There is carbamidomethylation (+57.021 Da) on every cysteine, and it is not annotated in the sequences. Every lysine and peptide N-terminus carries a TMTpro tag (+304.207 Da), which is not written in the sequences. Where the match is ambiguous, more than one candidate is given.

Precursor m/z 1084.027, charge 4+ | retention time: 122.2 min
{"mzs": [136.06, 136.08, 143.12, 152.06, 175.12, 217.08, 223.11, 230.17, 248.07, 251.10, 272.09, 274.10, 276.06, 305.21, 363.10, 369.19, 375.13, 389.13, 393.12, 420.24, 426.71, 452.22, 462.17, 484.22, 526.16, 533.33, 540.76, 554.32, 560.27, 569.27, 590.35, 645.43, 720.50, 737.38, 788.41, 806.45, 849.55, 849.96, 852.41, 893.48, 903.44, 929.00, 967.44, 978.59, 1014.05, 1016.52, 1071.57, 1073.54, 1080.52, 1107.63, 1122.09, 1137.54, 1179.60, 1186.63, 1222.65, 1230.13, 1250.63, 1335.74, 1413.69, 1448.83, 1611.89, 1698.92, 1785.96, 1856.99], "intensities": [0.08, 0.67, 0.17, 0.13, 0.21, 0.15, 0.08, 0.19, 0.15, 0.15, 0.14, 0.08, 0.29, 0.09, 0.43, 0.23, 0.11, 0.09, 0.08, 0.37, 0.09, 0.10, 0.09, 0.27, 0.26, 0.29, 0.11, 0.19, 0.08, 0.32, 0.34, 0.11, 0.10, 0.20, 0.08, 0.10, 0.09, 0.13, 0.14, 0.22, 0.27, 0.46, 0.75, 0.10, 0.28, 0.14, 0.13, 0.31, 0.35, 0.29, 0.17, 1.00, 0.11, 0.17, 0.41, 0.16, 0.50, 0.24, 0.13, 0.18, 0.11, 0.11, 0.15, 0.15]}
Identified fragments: {"175.12": "y1", "720.50": "y3", "849.55": "y4", "978.59": "y5", "1107.63": "y6", "554.32": "y6^2", "1222.65": "y7", "1335.74": "y8", "1448.83": "y9", "1611.89": "y10", "806.45": "y10^2", "1698.92": "y11", "849.96": "y11^2", "1785.96": "y12", "893.48": "y12^2", "1856.99": "y13", "929.00": "y13^2", "1014.05": "y15^2", "1071.57": "y16^2", "1122.09": "y17^2", "1179.60": "y18^2", "1230.13": "y19^2", "420.24": "b1", "533.33": "b2", "590.35": "b3", "737.38": "b4", "852.41": "b5", "967.44": "b6", "1080.52": "b7", "1137.54": "b8", "1250.63": "b9", "1413.69": "b10", "788.41": "b5-CH4SO", "903.44": "b6-CH4SO", "1016.52": "b7-CH4SO", "1073.54": "b8-CH4SO", "1186.63": "b9-CH4SO", "217.08": "internal TD", "223.11": "internal YS-CO", "248.07": "internal SC", "251.10": "internal YS", "274.10": "internal TDG", "276.06": "internal CD", "363.10": "internal SCD", "375.13": "internal CDV", "389.13": "internal DTDG", "462.17": "internal SCDV", "526.16": "internal YSCD", "136.08": "imm Y", "305.21": "whole tag"}
Possible identities:
  DLGM[+15.9949]DDLGIYSCDVTDTDGIASSYLIDEEELKR [very high, 99%]
Modified residues: oxidation on M4; Monoisotopic mass: 4332.0798 Da; Cleavages seen: 27 of 32; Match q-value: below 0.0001; Order taken from the database: S11-V14, G19-I20, L31-K32

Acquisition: Species of origin: Homo sapiens. Proteins were cut into peptides with trypsin. Measured on Orbitrap Exploris 480 (HCD).